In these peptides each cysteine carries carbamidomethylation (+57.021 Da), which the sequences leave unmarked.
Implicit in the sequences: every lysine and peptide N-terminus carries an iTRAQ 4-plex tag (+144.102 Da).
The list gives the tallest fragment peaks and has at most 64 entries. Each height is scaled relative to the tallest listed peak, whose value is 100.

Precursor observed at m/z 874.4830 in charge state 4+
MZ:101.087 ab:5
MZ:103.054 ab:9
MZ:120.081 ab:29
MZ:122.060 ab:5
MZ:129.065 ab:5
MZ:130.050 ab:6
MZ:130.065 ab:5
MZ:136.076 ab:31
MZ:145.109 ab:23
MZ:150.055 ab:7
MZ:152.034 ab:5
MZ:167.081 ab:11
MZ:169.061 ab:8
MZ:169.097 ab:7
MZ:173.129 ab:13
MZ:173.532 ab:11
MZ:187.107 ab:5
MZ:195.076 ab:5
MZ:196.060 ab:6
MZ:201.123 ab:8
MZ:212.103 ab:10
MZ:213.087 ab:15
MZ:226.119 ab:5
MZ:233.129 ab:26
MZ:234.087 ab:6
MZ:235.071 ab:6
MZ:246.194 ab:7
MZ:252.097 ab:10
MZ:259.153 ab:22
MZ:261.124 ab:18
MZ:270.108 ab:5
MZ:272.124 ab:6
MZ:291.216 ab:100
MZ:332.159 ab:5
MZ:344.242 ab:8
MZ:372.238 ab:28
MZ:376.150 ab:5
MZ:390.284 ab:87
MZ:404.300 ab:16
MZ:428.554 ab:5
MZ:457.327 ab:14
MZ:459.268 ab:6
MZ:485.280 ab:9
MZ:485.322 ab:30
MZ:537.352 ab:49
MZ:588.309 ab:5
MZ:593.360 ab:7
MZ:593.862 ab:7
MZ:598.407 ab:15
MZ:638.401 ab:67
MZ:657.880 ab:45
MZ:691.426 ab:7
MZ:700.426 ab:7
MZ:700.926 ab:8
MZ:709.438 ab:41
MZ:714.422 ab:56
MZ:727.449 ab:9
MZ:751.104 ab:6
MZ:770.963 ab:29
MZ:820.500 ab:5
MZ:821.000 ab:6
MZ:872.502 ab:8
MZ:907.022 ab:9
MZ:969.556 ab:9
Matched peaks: {"y1 +K": 291.216, "y2 +V": 390.284, "y3 +F": 537.352, "y4 +T": 638.401, "y5 +A": 709.438, "y6 +Y": 872.502, "y7 +P": 969.556, "y7^2": 485.280, "b1 +N": 259.153, "b2 +I": 372.238, "b3 +I": 485.322, "b4 +L": 598.407, "b5 +E": 727.449, "b8^2 +EGK": 593.360, "b9^2 +E": 657.880, "b10^2 +I": 714.422, "b11^2 +L": 770.963, "b12^2 +V": 820.500, "y5-18": 691.426, "a2": 344.242, "a3": 457.327, "int. TV-28": 173.129, "int. TV": 201.123, "int. DP": 213.087, "int. PY-28": 233.129, "int. PY": 261.124, "int. VGD": 272.124, "int. PYA": 332.159, "int. DPY": 376.150, "int. EGK": 459.268, "int. EEGK": 588.309, "imm F": 120.081, "imm Y": 136.076, "whole tag": 145.109, "b8^2 isotope": 593.862, "b12^2 isotope": 821.000}
Putative IDs:
1. NIILEEGKEILVGDVGQTVDDPYATFVK | confident
PTMs: only the fixed ones
Formula: C150[13C]9H256N35[15N]3O49
Precursor mass error: +3.1 ppm
Bond coverage: 17 of 27
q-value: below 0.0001
Protein match: Cofilin-1 (CFL1, P23528)
Order taken from the database: E6-K8, G13-D21

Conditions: Taxonomy: Homo sapiens. Sample conditions: material: brain vessel tissue; groups in itraq mix: control and three intracranial aneurysm subgroups (pooled). Peptides were produced with trypsin as the protease. Fragmentation was carried out by HCD, with LTQ Orbitrap as the instrument.